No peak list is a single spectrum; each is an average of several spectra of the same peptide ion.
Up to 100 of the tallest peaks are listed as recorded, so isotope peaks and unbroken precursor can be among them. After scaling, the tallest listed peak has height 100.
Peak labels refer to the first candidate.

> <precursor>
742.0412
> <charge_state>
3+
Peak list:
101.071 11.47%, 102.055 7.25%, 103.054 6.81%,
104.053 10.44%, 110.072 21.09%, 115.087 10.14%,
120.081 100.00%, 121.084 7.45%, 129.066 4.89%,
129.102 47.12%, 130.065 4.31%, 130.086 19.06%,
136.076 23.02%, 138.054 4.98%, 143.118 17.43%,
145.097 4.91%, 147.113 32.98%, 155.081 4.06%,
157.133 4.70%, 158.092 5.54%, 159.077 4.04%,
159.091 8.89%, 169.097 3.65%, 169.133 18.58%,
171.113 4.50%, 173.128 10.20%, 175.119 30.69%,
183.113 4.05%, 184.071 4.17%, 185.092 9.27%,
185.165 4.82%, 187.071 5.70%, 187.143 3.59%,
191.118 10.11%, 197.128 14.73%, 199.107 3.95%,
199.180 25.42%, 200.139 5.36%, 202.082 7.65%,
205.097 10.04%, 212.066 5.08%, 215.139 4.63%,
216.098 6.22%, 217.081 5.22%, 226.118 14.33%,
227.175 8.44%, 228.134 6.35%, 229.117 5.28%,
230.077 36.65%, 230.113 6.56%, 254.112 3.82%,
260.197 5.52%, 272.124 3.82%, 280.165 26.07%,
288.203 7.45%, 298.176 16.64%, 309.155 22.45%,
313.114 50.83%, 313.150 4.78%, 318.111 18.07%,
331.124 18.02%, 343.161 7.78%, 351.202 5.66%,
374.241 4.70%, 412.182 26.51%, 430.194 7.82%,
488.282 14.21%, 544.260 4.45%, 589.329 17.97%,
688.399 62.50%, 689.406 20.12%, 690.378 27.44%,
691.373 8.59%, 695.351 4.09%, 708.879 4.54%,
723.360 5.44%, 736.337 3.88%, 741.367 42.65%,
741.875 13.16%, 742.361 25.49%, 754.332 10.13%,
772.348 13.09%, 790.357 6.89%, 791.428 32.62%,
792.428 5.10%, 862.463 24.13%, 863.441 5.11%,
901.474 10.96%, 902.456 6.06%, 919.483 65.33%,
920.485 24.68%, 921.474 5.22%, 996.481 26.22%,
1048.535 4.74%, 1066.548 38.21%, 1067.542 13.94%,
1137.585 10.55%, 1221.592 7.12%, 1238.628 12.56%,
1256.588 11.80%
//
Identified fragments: 147.113 is y1 +K | 260.197 is y2 +I | 374.241 is y3 +N | 488.282 is y4 +N | 589.329 is y5 +T | 690.378 is y6 +T | 791.428 is y7 +T | 862.463 is y8 +A | 919.483 is y9 +G | 1066.548 is y10 +F | 1137.585 is y11 +A | 1238.628 is y12 +T | 230.077 is b2 +ND | 331.124 is b3 +T | 430.194 is b4 +V | 790.357 is b8 | 129.102 is y1-H2O | 130.086 is y1-NH3 | 901.474 is y9-H2O | 902.456 is y9-NH3 | 1048.535 is y10-H2O | 708.879 is y14-H2O^2 | 212.066 is b2-H2O | 313.114 is b3-H2O | 412.182 is b4-H2O | 772.348 is b8-H2O | 202.082 is a2 | 101.071 is int GA-CO | 129.066 is int GA | 159.077 is int SA | 169.097 is int AP | 169.133 is int PV-CO | 197.128 is int PV | 200.139 is int NI-CO | 205.097 is int FG | 216.098 is int TN | 217.081 is int DT | 228.134 is int NI | 230.113 is int GAT | 280.165 is int PVT-H2O | 298.176 is int PVT | 120.081 is immonium F | 121.084 is immonium F isotope | 691.373 is y6 isotope | 792.428 is y7 isotope | 920.485 is y9 isotope | 921.474 is y9 2nd isotope | 1067.542 is y10 isotope
Top candidate: NDTVTTSAPVTAFGATTTNNIK
Posterior probability: 99%
Modifications: none
Elemental formula: C94H154N26O36
Calculated monoisotopic mass: 2223.1019 Da
Explained intensity: 59%
From protein: Flagellin (fliC, P04949)
Residues: 178-199
Order not fixed by the main ion series: N1-D2, T5-A8, P9-V10

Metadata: In terms of species, the sample is from Escherichia coli. For these spectra the fragmentation method was HCD.